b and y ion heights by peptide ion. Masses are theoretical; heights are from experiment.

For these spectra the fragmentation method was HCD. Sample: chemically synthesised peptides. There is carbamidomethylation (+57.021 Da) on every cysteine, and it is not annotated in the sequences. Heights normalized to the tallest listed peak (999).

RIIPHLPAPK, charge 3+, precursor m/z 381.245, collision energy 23
1) 147.11, 130 = y1
2) 206.63, 50 = y4 2+
3) 240.67, 20 = b4 2+
4) 244.17, 400 = y2
5) 263.17, 30 = y5 2+
6) 270.19, 20 = b2
7) 309.20, 999 = b5 2+
8) 315.20, 40 = y3
9) 365.74, 430 = b6 2+
10) 380.23, 40 = y7 2+
11) 383.28, 200 = b3
12) 412.26, 689 = y4
13) 414.27, 70 = b7 2+
14) 449.78, 440 = b8 2+
15) 480.33, 170 = b4
16) 525.34, 180 = y5
17) 617.39, 340 = b5
18) 662.40, 40 = y6
19) 730.47, 70 = b6
20) 759.45, 20 = y7

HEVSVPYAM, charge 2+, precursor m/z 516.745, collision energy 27
1) 150.06, 679 = y1
2) 221.10, 490 = y2
3) 267.11, 110 = b2
4) 325.17, 539 = b6 2+
5) 366.18, 160 = b3
6) 406.70, 50 = b7 2+
7) 442.22, 80 = b8 2+
8) 453.21, 90 = b4
9) 481.21, 240 = y4
10) 552.28, 999 = b5
11) 649.33, 40 = b6
12) 766.38, 30 = y7
13) 812.39, 569 = b7
14) 883.43, 220 = b8

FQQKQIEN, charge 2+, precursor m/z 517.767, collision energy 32
1) 133.06, 999 = y1
2) 262.10, 150 = y2
3) 276.13, 649 = b2
4) 330.68, 80 = b5 2+
5) 375.19, 50 = y3
6) 404.19, 230 = b3
7) 444.23, 30 = y7 2+
8) 503.25, 110 = y4
9) 532.29, 140 = b4
10) 631.34, 260 = y5
11) 660.35, 639 = b5
12) 759.40, 440 = y6
13) 773.43, 280 = b6
14) 887.46, 40 = y7
15) 902.47, 140 = b7

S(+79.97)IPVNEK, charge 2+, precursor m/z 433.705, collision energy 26
1) 281.09, 40 = b2
2) 293.66, 949 = y5 2+
3) 390.20, 50 = y3
4) 489.27, 30 = y4
5) 586.32, 999 = y5

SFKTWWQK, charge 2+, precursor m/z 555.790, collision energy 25
1) 147.11, 599 = y1
2) 235.11, 210 = b2
3) 363.20, 70 = b3
4) 438.74, 829 = y6 2+
5) 461.25, 180 = y3
6) 464.25, 140 = b4
7) 512.27, 170 = y7 2+
8) 647.33, 210 = y4
9) 650.33, 80 = b5
10) 748.38, 999 = y5
11) 836.41, 120 = b6
12) 876.47, 689 = y6
13) 964.47, 180 = b7

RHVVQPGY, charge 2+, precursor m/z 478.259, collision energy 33
1) 182.08, 190 = y1
2) 239.10, 150 = y2
3) 246.66, 30 = b4 2+
4) 294.17, 100 = b2
5) 310.68, 180 = b5 2+
6) 336.16, 619 = y3
7) 393.24, 150 = b3
8) 492.30, 330 = b4
9) 620.36, 999 = b5
10) 774.44, 90 = b7

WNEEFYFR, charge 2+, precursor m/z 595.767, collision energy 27
1) 175.12, 220 = y1
2) 301.13, 320 = b2
3) 316.66, 20 = y4 2+
4) 322.19, 420 = y2
5) 430.17, 100 = b3
6) 485.25, 629 = y3
7) 559.21, 30 = b4
8) 632.32, 999 = y4
9) 761.36, 599 = y5
10) 890.40, 979 = y6
11) 1004.45, 659 = y7
12) 1016.41, 20 = b7

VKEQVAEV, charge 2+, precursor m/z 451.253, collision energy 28
1) 118.09, 999 = y1
2) 228.17, 131 = b2
3) 247.13, 166 = y2
4) 292.67, 59 = b5 2+
5) 318.17, 83 = y3
6) 328.19, 119 = b6 2+
7) 392.71, 83 = b7 2+
8) 417.23, 24 = y4
9) 485.27, 262 = b4
10) 584.34, 464 = b5
11) 655.38, 583 = b6
12) 784.42, 725 = b7
13) 802.43, 226 = y7